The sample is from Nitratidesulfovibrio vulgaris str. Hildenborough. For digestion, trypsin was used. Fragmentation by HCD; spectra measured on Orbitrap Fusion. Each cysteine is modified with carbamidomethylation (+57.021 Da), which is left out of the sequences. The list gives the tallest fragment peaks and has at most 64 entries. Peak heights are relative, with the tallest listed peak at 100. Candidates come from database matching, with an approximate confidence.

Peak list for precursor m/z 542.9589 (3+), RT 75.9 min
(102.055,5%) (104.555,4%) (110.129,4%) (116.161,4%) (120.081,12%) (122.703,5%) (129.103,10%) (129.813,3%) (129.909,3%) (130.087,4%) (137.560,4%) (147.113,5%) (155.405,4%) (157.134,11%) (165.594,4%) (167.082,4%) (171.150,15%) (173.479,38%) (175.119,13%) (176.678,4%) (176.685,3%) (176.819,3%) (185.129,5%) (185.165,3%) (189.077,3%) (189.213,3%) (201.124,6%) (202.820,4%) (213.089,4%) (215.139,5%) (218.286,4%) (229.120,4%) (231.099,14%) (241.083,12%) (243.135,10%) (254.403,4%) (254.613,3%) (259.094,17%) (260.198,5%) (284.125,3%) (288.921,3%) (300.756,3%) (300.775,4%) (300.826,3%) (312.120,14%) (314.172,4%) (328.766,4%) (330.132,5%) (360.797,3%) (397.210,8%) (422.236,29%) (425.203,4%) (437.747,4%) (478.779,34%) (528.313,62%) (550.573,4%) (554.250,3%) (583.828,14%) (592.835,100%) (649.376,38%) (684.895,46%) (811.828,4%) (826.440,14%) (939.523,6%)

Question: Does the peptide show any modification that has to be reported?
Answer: No, none to report.

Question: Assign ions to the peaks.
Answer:
| m/z | ion |
|---|---|
| 175.119 | y1+ |
| 422.236 | y7++ |
| 478.779 | y8++ |
| 528.313 | y9++ |
| 592.835 | y10++ |
| 649.376 | y11++ |
| 684.895 | y12++ |
| 259.094 | b2+ |
| 330.132 | b3+ |
| 826.440 | y7-NH3+ |
| 939.523 | y8-NH3+ |
| 583.828 | y10-H2O++ |
| 241.083 | b2-H2O+ |
| 312.120 | b3-H2O+ |
| 425.203 | b4-H2O+ |
| 554.250 | b5-H2O+ |
| 102.055 | a1+ |
| 231.099 | a2+ |
| 157.134 | int AL-CO |
| 185.129 | int AL |
| 201.124 | int EV-CO |
| 215.139 | int LE-CO |
| 229.120 | int EV |
| 243.135 | int LE |
| 314.172 | int EAL |

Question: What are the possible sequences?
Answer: EEALEVLGCVRPVR
ID confidence: 99%
Alternative assignments: none in contention

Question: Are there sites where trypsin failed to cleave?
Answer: None were missed.

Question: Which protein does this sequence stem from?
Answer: Uncharacterized protein (DVU_2965, Q726Z1), residues 58 to 71.